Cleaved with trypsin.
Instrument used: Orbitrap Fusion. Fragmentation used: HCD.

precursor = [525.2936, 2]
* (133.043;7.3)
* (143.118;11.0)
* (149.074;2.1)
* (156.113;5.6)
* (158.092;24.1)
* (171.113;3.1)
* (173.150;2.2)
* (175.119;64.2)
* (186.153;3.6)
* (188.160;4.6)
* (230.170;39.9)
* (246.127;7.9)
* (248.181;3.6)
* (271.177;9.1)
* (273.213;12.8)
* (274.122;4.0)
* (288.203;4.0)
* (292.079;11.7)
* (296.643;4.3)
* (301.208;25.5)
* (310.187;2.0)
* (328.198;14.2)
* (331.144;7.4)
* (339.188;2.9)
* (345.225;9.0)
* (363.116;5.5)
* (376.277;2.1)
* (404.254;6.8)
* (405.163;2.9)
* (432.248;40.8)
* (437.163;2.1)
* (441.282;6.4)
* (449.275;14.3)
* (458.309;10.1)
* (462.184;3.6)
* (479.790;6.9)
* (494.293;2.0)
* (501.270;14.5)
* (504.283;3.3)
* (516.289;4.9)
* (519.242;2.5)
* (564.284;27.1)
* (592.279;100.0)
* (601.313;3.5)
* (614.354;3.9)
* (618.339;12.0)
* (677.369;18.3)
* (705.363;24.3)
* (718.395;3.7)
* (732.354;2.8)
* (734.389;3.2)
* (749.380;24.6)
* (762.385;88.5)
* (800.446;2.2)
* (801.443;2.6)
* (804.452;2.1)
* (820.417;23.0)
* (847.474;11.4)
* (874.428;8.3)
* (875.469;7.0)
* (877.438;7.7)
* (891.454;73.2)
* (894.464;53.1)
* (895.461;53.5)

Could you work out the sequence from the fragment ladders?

The precursor at m/z 525.2936, charge 2+, has a neutral mass of 1048.573 Da.

Stepping through the y ions from the C-terminus, beginning from water plus a proton (19.018):
y1 175.119: +156.101 = R
y2 288.203: +113.084 = L/I
y3 345.225: +57.022 = G
y4 458.309: +113.084 = L/I
y5 618.339: +160.030 = C(+57.02)
y6 749.380: +131.041 = M
MH+ - last y ion: 300.20 = A with the terminal +229.16

b series, N-terminal residue first, counted from a proton (1.007):
b1 301.208: +300.201 = A with the terminal +229.16
b2 432.248: +131.040 = M
b3 592.279: +160.031 = C(+57.02)
b4 705.363: +113.084 = L/I
b5 762.385: +57.022 = G
b6 875.469: +113.084 = L/I
The last b ion falls 156.10 short of MH+ minus water, which corresponds to R

Matched to (+229.16)-AMC(+57.02)IGLR, 1048.572 Da calc. The masses do not tell L from I, so that choice is not read from the ladders.

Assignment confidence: 99%
Interpreted peaks: 133.043 imm. C(cam), 143.118 internal IG-CO, 158.092 y1-NH3, 171.113 internal IG, 175.119 y1, 230.170 intact tag, 246.127 internal C(+57.02)I-CO, 271.177 y2-NH3, 273.213 a1, 274.122 internal C(+57.02)I, 288.203 y2, 292.079 internal MC(+57.02), 301.208 b1, 328.198 y3-NH3, 331.144 internal C(+57.02)IG, 345.225 y3, 404.254 a2, 405.163 internal MC(+57.02)I, 432.248 b2, 441.282 y4-NH3, 458.309 y4, 462.184 internal MC(+57.02)IG, 516.289 p-H2O 2+, 564.284 a3, 592.279 b3, 601.313 y5-NH3, 618.339 y5, 677.369 a4, 705.363 b4, 732.354 y6-NH3, 734.389 a5, 749.380 y6, 762.385 b5, 847.474 a6, 875.469 b6